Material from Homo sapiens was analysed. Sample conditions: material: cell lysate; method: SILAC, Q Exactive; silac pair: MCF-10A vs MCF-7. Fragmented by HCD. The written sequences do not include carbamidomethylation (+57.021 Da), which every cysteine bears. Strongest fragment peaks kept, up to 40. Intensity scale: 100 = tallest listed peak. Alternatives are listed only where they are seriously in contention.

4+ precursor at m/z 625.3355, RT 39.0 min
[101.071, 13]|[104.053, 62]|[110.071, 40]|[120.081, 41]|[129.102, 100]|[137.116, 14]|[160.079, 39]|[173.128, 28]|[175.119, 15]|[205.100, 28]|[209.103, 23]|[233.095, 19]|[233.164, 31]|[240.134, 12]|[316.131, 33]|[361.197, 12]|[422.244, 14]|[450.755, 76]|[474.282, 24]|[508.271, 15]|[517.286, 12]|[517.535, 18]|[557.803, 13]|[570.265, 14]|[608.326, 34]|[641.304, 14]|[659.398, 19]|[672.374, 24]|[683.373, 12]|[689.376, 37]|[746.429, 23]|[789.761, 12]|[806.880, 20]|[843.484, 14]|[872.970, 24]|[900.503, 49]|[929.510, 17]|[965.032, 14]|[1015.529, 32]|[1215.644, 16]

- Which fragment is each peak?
  175.12 (y1), 361.20 (y2), 474.28 (y3), 659.40 (y5), 746.43 (y6), 843.48 (y7), 422.24 (y7++), 900.50 (y8), 450.76 (y8++), 1015.53 (y9), 508.27 (y9++), 557.80 (y10++), 1215.64 (y11), 608.33 (y11++), 672.37 (y12++), 872.97 (y16++), 929.51 (y17++), 965.03 (y18++), 689.38 (y19+++), 789.76 (y22+++), 233.10 (b2), 570.27 (b5), 641.30 (b6), 316.13 (b3-H2O), 205.10 (a2), 209.10 (int. HA), 101.07 (immonium Q), 104.05 (immonium M), 110.07 (immonium H)

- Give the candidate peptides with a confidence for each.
  MTTVHAITATQKTVDGPSGKLWR (firm)

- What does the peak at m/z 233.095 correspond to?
  The signal at m/z 233.095 is annotated b2: the first 2 residues (MT), charge 1+.

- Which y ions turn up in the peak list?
  y1, y2, y3, y5, y6, y7, y8, y9, y10, y11, y12, y16, y17, y18, y19 and y22.

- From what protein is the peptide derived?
  Glyceraldehyde-3-phosphate dehydrogenase (GAPDH, P04406), residues 175 to 197.

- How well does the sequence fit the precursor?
  The m/z calculates to 625.3351, so the error is +0.7 ppm.